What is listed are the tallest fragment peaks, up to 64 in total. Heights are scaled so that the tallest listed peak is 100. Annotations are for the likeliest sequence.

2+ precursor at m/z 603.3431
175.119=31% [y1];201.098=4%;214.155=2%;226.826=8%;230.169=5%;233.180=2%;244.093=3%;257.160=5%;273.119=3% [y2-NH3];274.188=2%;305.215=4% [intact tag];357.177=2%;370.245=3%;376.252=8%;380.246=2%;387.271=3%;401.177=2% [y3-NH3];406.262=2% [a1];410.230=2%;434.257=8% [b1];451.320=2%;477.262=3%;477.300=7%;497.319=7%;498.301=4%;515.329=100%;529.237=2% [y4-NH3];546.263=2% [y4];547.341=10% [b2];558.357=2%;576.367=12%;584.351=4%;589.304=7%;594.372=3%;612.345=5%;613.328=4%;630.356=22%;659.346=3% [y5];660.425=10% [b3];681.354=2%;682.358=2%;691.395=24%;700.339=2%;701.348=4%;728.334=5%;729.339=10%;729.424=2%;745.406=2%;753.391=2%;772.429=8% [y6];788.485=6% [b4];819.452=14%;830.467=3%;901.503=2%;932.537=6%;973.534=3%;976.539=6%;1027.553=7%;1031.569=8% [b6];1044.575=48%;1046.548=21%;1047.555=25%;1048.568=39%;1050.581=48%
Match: [TMTpro]-ELLQQDR
ID confidence: fairly high, 95%
Could also be: -
PTMs: a TMTpro tag on the N-terminus
Chemical formula: C45[13C]7H89N13[15N]2O17
Calculated mass: 1204.6736 Da
Error: -1.7 ppm
Intensity explained: 16%
Bonds covered: 5 of 6
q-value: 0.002
From protein: Chaperone protein HtpG (htpG, P61184)
Protein positions: 331-337
Neutral mass: 1204.672 Da

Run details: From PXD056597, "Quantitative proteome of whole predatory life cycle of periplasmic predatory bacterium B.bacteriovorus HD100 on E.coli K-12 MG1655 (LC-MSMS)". The sample material stems from Bdellovibrio bacteriovorus HD100. Sample details: strain: HD100 and K-12 MG1655; material: cell pellet; genotype: wild type; medium: Ca/HEPES buffer. The protease here was trypsin. The mass spectrometer was Orbitrap Fusion Lumos.